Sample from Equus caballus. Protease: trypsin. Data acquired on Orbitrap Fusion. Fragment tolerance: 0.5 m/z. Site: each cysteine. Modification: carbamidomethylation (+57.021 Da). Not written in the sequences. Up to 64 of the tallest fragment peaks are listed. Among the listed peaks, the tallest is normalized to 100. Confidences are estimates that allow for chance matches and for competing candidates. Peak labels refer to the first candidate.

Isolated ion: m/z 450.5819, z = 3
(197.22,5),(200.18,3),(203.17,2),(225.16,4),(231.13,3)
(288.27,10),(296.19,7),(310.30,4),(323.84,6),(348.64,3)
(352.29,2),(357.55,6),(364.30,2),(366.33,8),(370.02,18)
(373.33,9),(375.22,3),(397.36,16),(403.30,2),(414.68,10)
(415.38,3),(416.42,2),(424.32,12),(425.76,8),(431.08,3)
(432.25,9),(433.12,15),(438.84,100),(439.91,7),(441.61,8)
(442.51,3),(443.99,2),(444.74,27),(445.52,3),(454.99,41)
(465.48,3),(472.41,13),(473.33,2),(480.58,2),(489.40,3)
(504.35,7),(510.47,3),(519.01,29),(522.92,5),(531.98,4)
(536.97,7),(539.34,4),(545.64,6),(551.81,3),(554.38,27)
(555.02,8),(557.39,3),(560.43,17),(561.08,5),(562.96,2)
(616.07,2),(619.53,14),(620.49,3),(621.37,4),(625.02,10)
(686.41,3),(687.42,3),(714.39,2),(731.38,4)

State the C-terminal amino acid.
That is lysine (K).

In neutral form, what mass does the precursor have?
That works out to 1348.724 Da: (m/z − 1.00728) × 3.

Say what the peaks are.
373.33 y3 +LIK, 472.41 y4 +V, 619.53 y5 +F, 432.25 y7^2+ +NE, 560.43 y9^2+ +KE, 625.02 y10^2+ +E, 231.13 b2 +TE, 731.38 b6, 203.17 a2, 444.74 p-H2O^3+, 473.33 y4 13C, 620.49 y5 13C

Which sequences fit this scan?
* TEKENEFVLIK (99%)

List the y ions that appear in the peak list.
y3, y4, y5, y7, y9 and y10.

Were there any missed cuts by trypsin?
1, after K3.

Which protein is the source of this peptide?
Keratin, type II cytoskeletal 8 (KRT8, A0A5F5PVN6), residues 193 to 203.